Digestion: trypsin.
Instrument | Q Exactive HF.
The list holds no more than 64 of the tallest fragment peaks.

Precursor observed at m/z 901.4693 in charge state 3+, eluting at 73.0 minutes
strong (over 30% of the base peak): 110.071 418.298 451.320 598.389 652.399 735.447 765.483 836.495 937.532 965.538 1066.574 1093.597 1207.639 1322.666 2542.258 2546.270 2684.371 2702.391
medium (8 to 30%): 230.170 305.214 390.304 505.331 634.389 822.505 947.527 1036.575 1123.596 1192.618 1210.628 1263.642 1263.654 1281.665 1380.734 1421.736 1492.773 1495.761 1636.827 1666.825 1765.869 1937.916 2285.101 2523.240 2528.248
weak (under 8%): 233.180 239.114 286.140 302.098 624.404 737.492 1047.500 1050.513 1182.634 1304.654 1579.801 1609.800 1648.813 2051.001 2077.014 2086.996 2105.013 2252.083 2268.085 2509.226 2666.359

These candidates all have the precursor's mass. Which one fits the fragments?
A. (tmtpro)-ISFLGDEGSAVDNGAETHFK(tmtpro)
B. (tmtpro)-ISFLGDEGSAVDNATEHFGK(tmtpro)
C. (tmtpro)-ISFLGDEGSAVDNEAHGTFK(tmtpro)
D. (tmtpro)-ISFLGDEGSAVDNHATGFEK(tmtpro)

A. The number of matched b and y ions is 33 for A, 26 for B, 28 for C and 26 for D.

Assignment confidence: very strong
Annotation: 110.071 imm. H | 239.114 int. TH | 286.140 int. LGD | 302.098 int. GDE | 305.214 tag ion | 390.304 a1 | 418.298 b1 | 451.320 y1 | 505.331 b2 | 598.389 y2 | 624.404 a3 | 634.389 b3-18 | 652.399 b3 | 735.447 y3 | 737.492 a4 | 765.483 b4 | 822.505 b5 | 836.495 y4 | 937.532 b6 | 947.527 y5-18 | 965.538 y5 | 1036.575 y6 | 1066.574 b7 | 1093.597 y7 | 1123.596 b8 | 1182.634 a9 | 1192.618 b9-18 | 1207.639 y8 | 1210.628 b9 | 1263.654 b10-18 | 1281.665 b10 | 1304.654 y9-18 | 1322.666 y9 | 1380.734 b11 | 1421.736 y10 | 1492.773 y11 | 1495.761 b12 | 1579.801 y12 | 1609.800 b13 | 1636.827 y13 | 1648.813 b14-18 | 1666.825 b14 | 1765.869 y14 | 1937.916 y16 | 2051.001 y17 | 2077.014 a18 | 2086.996 b18-18 | 2105.013 b18 | 2252.083 b19 | 2268.085 y19-17 | 2285.101 y19 | 2702.391 prec